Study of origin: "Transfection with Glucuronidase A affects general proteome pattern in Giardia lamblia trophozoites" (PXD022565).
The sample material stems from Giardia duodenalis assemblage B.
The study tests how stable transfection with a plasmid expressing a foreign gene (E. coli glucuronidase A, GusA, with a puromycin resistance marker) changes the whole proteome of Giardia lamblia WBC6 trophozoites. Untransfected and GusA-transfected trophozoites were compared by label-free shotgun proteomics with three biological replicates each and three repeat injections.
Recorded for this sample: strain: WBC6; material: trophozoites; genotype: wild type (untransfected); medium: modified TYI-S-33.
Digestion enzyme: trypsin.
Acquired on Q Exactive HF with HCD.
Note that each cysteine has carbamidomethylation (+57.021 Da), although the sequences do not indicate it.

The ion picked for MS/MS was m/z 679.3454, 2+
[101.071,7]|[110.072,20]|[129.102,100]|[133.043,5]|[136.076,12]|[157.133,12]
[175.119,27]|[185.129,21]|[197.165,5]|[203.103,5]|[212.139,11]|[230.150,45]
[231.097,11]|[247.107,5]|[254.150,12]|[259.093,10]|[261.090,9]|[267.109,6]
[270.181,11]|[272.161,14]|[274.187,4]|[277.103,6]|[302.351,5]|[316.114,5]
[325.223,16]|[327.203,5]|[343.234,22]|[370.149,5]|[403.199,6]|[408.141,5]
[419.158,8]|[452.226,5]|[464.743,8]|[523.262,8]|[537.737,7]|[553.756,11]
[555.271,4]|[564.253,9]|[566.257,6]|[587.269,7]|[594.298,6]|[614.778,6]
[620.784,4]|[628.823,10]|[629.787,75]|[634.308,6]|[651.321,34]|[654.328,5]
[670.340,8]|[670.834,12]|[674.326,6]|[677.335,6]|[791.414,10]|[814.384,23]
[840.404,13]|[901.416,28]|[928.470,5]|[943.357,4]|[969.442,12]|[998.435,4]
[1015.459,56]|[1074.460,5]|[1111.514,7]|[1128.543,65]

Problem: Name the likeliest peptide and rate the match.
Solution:
1. TKLNSYGAAYNR (almost certain)

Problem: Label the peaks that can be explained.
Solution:
- imm(Y), 136.076
- y1, 175.119
- b2-18, 212.139
- b2, 230.150
- b3-18, 325.223
- b3, 343.234
- y3, 452.226
- y4, 523.262
- y5, 594.298
- y11(2+), 628.823
- y6, 651.321
- prec-18(2+), 670.340
- prec-17(2+), 670.834
- y7, 814.384
- y8, 901.416
- y9-17, 998.435
- y9, 1015.459
- y10-17, 1111.514
- y10, 1128.543

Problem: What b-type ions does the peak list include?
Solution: b2 and b3.

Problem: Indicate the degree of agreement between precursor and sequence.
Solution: The error is -1.7 ppm relative to the theoretical m/z of 679.3466.

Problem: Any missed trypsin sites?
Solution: Missed cleavages: 1; C-terminal to K2.